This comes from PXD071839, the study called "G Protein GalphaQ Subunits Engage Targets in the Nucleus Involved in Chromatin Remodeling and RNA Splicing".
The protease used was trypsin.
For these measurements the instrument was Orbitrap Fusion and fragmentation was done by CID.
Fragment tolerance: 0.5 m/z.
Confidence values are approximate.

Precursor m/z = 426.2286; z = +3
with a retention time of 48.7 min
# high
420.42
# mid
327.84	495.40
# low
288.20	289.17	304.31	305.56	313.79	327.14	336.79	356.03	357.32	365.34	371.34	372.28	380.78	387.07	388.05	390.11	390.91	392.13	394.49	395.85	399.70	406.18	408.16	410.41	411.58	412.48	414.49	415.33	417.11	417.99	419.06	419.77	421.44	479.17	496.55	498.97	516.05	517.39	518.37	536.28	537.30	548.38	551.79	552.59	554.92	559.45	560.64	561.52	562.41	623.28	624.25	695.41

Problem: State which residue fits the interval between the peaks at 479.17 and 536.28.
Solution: The observed gap, 57.11, agrees with the residue mass of glycine (G), 57.02.

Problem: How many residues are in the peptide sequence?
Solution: 9 residues.

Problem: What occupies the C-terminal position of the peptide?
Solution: That is arginine (R).

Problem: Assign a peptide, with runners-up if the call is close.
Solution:
- [TMTpro]-LVHSGSGC[Carbamidomethyl]R (almost certain)

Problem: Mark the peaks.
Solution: {"327.84": "b3++", "371.34": "b4++", "380.78": "y7++", "420.42": "p-H2O+++", "479.17": "y4", "517.39": "b2", "518.37": "b2 isotope", "536.28": "y5", "537.30": "y5 isotope", "623.28": "y6", "624.25": "y6 isotope"}

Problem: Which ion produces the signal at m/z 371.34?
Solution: That's b4++ at m/z 371.34, in other words the first 4 residues (LVHS), charge 2+.